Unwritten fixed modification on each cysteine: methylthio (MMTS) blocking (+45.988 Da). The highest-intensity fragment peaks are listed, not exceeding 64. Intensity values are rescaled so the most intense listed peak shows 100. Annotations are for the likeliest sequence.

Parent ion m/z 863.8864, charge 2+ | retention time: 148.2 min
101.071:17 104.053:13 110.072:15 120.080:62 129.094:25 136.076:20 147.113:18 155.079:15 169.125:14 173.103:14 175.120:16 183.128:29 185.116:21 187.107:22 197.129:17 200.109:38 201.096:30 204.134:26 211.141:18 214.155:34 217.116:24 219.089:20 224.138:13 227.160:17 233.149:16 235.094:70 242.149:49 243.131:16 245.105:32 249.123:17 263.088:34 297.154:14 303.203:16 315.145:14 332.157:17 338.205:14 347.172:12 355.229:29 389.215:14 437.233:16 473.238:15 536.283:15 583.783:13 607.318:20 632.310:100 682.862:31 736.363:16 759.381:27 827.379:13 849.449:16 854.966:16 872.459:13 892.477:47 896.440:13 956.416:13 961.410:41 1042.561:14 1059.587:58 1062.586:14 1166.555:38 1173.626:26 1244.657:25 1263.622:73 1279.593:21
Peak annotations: 147.113: y1 +K; 204.134: y2 +G; 303.203: y3 +V; 827.379: y7; 956.416: y8 +E; 1166.555: y10 +PL; 583.783: y10^2; 1263.622: y11 +P; 632.310: y11^2; 263.088: b2 +CL; 187.107: y2-NH3; 235.094: a2; 104.053: Imm-M; 120.080: Imm-F
Sequences that fit:
- CLSNPPLEMMFDVGK: firm, 99%
Modified residues: only the fixed ones
Chemical formula: C74H119N17O22S4
Calculated mass: 1725.7598 Da
Matched intensity: 32%
Backbone bonds with an ion: 8 of 14
Neutral mass: 1725.758 Da
Specificity: one end was not made by the enzyme
Stretches of unproven order: C1-L2, S3-N4, P6-L7, M9-D12

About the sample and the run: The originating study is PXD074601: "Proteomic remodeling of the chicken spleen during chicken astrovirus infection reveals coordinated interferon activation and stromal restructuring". Derived from Gallus gallus. Conditions of this sample: strain: specific-pathogen-free White Leghorn; material: spleen; time: 4 days post-infection. Protease for the digest: trypsin. The instrument used was Q Exactive.